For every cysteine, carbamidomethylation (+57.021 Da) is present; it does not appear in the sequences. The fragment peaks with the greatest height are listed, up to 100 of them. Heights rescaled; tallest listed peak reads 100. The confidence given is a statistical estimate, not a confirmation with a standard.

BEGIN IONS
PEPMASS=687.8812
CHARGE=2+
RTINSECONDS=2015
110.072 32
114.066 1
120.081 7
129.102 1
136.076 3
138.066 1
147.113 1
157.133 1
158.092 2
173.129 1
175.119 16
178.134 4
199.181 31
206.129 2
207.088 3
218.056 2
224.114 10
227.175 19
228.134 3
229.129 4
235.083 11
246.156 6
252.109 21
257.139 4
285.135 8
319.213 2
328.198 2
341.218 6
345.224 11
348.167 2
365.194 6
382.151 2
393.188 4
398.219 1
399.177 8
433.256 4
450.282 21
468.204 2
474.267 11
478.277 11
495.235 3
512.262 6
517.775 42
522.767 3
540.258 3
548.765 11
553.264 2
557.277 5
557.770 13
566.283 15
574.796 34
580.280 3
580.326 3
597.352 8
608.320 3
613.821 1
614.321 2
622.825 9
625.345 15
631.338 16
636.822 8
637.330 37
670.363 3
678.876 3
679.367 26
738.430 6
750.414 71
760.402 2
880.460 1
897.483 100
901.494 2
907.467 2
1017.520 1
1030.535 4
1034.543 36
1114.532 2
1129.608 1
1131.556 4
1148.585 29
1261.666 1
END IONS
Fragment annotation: 175.119 y(1) +R; 246.156 y(2) +A; 345.224 y(3) +V; 474.267 y(4) +E; 637.330 y(5) +Y; 750.414 y(6) +L; 897.483 y(7) +F; 1034.543 y(8) +H; 517.775 y(8) 2+; 1148.585 y(9) +N; 574.796 y(9) 2+; 1261.666 y(10) +L; 631.338 y(10) 2+; 227.175 b(2) +LL; 341.218 b(3) +N; 478.277 b(4) +H; 625.345 b(5) +F; 738.430 b(6) +L; 901.494 b(7) +Y; 1030.535 b(8) +E; 1129.608 b(9) +V; 158.092 y(1)-NH3; 229.129 y(2)-NH3; 328.198 y(3)-NH3; 880.460 y(7)-NH3; 1017.520 y(8)-NH3; 1131.556 y(9)-NH3; 566.283 y(9)-NH3 2+; 622.825 y(10)-NH3 2+; 608.320 b(5)-NH3; 199.181 a(2); 450.282 a(4); 597.352 a(5); 678.876 parent-H2O 2+; 679.367 parent-NH3 2+; 224.114 NH-CO internal; 228.134 LN internal; 252.109 NH internal; 257.139 HF-CO internal; 285.135 HF internal; 365.194 LNH internal; 398.219 HFL internal; 399.177 NHF internal; 512.262 LNHF internal; 553.264 FLYE internal; 110.072 imm. H; 120.081 imm. F; 136.076 imm. Y
Call: LLNHFLYEVAR
P(correct): 0.99
Modified residues: none
Elemental formula: C65H99N17O16
Calculated mass: 1373.7456 Da
Backbone bonds with an ion: 10 of 10
Protein match: Afamin (AFM, P43652)
Protein positions: 158-168
Taxon: Homo sapiens
Observed mass: 1373.748 Da

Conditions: The sample was sourced from Homo sapiens. Sample details: material: blood plasma. Fragmentation was carried out by HCD.